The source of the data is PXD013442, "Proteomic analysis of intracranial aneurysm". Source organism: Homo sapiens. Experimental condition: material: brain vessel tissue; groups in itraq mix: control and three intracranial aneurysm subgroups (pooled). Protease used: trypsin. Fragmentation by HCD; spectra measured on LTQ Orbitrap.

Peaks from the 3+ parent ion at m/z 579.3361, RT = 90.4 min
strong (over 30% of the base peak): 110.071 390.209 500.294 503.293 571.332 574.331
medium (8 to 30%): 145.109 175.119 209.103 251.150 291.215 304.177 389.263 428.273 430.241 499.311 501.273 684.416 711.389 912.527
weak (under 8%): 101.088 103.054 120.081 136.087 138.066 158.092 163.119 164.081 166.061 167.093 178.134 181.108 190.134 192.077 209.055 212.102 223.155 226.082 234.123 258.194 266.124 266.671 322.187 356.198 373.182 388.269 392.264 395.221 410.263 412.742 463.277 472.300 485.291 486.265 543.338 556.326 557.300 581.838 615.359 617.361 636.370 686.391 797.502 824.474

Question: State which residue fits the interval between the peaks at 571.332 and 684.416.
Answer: With a residue mass of 113.084, leucine or isoleucine (L/I) matches the gap of 113.084.

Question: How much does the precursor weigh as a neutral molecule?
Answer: From (m/z − 1.00728) × 3 we get 1734.986 Da.

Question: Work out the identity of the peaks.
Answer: y1 +R = 175.119; y4 +GSA = 390.209; y5 +L = 503.293; y6 +A = 574.331; y7 +H = 711.389; y7²⁺ = 356.198; y8 +L = 824.474; y8²⁺ = 412.742; b1 +(itraq4)-L = 258.194; b3 +NQ = 500.294; b4 +A = 571.332; b5 +L = 684.416; b6 +L = 797.502; b7 +D = 912.527; b9²⁺ +LH = 581.838; b10²⁺ +A = 617.361; y1-NH3 = 158.092; y4-NH3 = 373.182; y5-NH3 = 486.265; y6-H2O = 556.326; y6-NH3 = 557.300; a3 = 472.300; a4 = 543.338; internal-HA-CO = 181.108; internal-HA = 209.103; internal-LH-CO = 223.155; internal-LH = 251.150; internal-LHA = 322.187; immonium H = 110.071; tag ion = 145.109

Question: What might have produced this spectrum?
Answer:
* (itraq4)-LNQALLDLHALGSAR, firm, 99%

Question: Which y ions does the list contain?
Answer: y1, y4, y5, y6, y7 and y8.

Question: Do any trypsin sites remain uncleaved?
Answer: No.

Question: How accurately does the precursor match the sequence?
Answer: That is an error of +0.1 ppm, since the calculated m/z is 579.3360.